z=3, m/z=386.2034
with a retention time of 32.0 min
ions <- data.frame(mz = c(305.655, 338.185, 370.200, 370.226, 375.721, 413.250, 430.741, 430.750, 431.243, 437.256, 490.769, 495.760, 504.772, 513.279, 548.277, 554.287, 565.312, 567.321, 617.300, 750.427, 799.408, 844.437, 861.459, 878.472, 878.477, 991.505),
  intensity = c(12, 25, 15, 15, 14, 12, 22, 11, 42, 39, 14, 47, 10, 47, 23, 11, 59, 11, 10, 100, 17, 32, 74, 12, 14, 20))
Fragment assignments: y2 +YR (338.185); y3 +V (437.256); y4 +Q (565.312); y5 +K(cam) (750.427); y5 2+ (375.721); y6 +Q (878.477); y7 2+ +F (513.279); y4-NH3 (548.277); y6-NH3 (861.459); y7-NH3 2+ (504.772); int K(cam)QV (413.250)
Hits:
1) MFQK(cam)QVYR - very likely
Calculated monoisotopic mass: 1155.5859 Da
Precursor mass error: +2.1 ppm
Intensity explained: 59%
Cleavages seen: 6 of 7
Observed mass: 1155.588 Da

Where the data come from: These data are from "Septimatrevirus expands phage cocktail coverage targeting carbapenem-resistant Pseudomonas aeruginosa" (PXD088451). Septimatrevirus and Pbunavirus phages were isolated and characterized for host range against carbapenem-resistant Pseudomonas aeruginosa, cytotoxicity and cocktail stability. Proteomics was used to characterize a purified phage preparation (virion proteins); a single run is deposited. Protein cleavage by trypsin. Which instrument? timsTOF HT.